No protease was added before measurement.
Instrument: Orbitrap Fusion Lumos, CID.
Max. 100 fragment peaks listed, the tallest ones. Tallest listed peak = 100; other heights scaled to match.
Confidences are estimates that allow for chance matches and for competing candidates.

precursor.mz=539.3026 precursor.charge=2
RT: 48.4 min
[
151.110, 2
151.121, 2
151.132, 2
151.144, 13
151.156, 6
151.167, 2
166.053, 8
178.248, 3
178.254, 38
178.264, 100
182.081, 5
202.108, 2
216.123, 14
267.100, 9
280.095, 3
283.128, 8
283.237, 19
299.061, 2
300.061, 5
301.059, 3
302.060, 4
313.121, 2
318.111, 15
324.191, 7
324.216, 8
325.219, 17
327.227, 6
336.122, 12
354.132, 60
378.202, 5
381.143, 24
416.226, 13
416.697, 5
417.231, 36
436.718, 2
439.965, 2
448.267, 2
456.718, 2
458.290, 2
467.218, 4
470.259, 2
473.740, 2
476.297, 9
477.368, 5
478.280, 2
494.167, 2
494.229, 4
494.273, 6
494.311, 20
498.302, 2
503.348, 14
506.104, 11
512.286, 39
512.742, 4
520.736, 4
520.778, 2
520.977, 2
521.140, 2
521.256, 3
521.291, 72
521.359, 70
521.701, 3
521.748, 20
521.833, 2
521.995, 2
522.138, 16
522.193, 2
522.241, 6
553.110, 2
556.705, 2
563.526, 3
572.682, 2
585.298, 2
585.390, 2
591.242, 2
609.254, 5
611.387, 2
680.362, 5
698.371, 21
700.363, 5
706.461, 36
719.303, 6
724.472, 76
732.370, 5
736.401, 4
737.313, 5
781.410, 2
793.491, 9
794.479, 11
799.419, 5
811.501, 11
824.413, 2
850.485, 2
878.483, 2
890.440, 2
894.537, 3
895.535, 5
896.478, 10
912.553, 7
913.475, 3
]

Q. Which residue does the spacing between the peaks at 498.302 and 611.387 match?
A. Gap of 113.085 observed, consistent with residue mass 113.084 for leucine or isoleucine (L/I).

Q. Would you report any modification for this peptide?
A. Yes, namely oxidation on M9.

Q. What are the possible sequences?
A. EVIRILSTM[Oxidation]
ID confidence: confident, 99%

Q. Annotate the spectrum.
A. y1 = 166.053, y2 = 267.100, b3-H2O = 324.191, y3-H2O = 336.122, y3 = 354.132, b8-NH3^2 = 448.267, y4 = 467.218, b4 = 498.302, b5 = 611.387, b6-H2O = 706.461, b6 = 724.472, y6 = 736.401, b7-H2O = 793.491, b7-NH3 = 794.479, b7 = 811.501, b8-H2O = 894.537, b8 = 912.553
Probable co-eluting peptide: EVIQDLTNM[Oxidation] (2+), giving y2 = 280.095, y3 = 381.143, b4 = 470.259, y4 = 494.229, y5 = 609.254, b6 = 698.371, y6 = 737.313, b7 = 799.419